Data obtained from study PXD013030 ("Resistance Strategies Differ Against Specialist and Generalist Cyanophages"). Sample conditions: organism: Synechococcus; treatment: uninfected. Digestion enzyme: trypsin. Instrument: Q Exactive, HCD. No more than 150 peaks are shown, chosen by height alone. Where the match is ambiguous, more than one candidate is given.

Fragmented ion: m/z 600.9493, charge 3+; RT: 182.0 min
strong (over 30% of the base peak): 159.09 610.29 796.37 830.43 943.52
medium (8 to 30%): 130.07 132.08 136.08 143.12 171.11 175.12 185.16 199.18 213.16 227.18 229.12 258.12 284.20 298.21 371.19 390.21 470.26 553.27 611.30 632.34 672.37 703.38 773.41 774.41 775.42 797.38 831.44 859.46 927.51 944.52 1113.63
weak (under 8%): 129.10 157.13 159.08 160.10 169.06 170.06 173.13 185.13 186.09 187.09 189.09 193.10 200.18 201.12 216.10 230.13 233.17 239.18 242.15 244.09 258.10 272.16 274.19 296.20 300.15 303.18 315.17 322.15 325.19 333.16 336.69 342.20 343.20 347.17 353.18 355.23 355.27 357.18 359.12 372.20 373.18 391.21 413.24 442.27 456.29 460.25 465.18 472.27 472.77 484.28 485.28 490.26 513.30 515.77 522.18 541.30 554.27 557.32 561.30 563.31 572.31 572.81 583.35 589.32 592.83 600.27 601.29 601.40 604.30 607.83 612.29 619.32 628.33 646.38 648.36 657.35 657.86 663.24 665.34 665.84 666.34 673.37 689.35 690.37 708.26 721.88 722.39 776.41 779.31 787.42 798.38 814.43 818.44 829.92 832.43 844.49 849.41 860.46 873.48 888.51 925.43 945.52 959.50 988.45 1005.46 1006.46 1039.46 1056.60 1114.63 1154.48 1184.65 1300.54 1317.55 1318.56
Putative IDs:
#1 ILAWYDNEWGYSQR - 99%
Modifications: none
Formula: C84H113N21O24
Matched intensity: 36%
Bond coverage: 11 of 13
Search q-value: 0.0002
Order not shown by the fragments: N7-E8
Fragment matches: 175.12 (y1 +R), 303.18 (y2 +Q), 390.21 (y3 +S), 553.27 (y4 +Y), 610.29 (y5 +G), 796.37 (y6 +W), 1039.46 (y8 +NE), 1154.48 (y9 +D), 1317.55 (y10 +Y), 227.18 (b2 +IL), 298.21 (b3 +A), 1005.46 (b8), 372.20 (y3-18), 373.18 (y3-17), 988.45 (b8-17), 199.18 (a2), 359.12 (int(DNE)), 465.18 (int(WYD)), 522.18 (int(YDNE)), 136.08 (imm(Y)), 159.09 (imm(W)), 160.10 (imm(W) isotope), 200.18 (a2 isotope), 391.21 (y3 isotope), 554.27 (y4 isotope), 611.30 (y5 isotope), 797.38 (y6 isotope), 798.38 (y6 2nd isotope), 1006.46 (b8 isotope), 1318.56 (y10 isotope)